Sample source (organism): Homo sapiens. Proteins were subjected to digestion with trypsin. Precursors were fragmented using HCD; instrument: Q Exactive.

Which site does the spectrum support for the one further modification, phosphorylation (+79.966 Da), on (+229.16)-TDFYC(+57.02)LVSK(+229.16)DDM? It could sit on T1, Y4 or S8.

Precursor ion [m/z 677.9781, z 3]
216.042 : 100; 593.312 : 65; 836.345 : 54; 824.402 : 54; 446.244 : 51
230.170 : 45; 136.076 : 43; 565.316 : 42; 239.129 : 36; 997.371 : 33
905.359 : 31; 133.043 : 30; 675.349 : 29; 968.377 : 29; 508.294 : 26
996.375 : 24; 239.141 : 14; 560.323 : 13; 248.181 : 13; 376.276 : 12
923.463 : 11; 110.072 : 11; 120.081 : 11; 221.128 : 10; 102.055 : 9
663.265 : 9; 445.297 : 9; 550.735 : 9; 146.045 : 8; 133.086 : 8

b2 at 446.244 and b3 at 593.312 can be explained by Y4 but not by T1. Ion evidence (y5 at 824.402, b4 at 836.345 and b5 at 996.375) fits Y4, not S8. Y4 is the site: (+229.16)-TDFY(+79.97)C(+57.02)LVSK(+229.16)DDM.

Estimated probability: 0.99
Annotated peaks: 120.081 is imm F, 133.043 is imm C(cam), 136.076 is imm Y, 216.042 is imm Y(ph), 230.170 is cleaved tag, 445.297 is internal-SK(+229.16), 446.244 is b2, 560.323 is internal-SK(+229.16)D, 565.316 is a3, 593.312 is b3, 675.349 is internal-SK(+229.16)DD, 824.402 is y5, 836.345 is b4, 923.463 is y6, 968.377 is a5, 996.375 is b5